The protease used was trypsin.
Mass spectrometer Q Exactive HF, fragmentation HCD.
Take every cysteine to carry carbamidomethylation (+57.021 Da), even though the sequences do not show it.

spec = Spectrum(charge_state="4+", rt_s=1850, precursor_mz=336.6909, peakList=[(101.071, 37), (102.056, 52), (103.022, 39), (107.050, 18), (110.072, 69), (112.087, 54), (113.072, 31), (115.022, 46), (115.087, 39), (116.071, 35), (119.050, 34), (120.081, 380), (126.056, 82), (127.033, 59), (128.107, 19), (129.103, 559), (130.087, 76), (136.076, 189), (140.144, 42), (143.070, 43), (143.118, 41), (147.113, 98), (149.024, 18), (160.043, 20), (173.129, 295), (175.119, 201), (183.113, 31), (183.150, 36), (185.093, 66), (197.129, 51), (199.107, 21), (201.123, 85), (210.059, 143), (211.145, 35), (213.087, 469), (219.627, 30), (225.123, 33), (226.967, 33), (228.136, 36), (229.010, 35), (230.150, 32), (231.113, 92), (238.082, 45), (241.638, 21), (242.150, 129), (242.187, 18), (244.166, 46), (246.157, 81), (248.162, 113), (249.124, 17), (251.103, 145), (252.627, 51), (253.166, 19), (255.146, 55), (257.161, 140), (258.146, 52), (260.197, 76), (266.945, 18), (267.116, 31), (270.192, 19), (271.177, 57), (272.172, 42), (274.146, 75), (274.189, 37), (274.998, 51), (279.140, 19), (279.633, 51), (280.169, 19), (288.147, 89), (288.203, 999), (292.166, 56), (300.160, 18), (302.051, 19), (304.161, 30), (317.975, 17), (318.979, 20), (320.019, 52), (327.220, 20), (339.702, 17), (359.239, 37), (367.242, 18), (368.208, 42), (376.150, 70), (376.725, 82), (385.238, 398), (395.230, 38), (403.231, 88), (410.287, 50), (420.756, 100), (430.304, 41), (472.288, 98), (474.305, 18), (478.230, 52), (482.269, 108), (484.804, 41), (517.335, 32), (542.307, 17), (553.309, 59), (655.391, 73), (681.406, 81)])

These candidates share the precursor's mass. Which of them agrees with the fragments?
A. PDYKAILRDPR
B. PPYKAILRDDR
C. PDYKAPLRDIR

PDYKAPLRDIR, listed as C. Matched b and y ions by option: 10 for A, 1 for B and 12 for C.

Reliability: confident
Labelled peaks: y1 at 175.119, y2 at 288.203, y3 at 403.231, y4^2 at 280.169, y6^2 at 385.238, y6^3 at 257.161, y7^2 at 420.756, y8^2 at 484.804, b2 at 213.087, b3 at 376.150, b4^2 at 252.627, b5^2 at 288.147, y2-H2O at 270.192, y2-NH3 at 271.177, y4-NH3 at 542.307, y5-NH3 at 655.391, y6-NH3^2 at 376.725, b5-H2O^2 at 279.140, b5-NH3^2 at 279.633, a2 at 185.093, internal DYKA at 478.230, internal PLRD at 482.269, immonium R-NH3 at 112.087, immonium Y at 136.076